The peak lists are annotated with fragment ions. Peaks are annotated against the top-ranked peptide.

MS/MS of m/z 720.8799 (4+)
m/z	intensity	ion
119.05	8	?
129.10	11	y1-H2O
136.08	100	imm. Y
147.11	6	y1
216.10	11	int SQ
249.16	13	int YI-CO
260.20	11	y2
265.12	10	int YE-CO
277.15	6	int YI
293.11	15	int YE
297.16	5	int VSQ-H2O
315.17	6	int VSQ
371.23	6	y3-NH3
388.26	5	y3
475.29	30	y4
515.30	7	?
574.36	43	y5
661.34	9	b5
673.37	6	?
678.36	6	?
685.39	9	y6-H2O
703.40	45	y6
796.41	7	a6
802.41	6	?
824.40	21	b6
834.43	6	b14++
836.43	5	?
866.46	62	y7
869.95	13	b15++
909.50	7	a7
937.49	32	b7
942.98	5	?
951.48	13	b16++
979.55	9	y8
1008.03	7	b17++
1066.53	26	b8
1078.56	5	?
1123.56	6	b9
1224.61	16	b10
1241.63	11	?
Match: LNRYNYIEGTKMLAAYLYEVSQLK
Assignment confidence: confident, 99%
Alternatives: n/a
Formula: C132H206N32O38S
Source protein: Cytosolic non-specific dipeptidase (CNDP2, Q96KP4)
Protein positions: 451-474
Protein's organism: Homo sapiens
Residues the ladder does not order: L1-N5, K11-A14

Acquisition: Sample: Homo sapiens. The sample was digested using trypsin. Precursors were fragmented using HCD.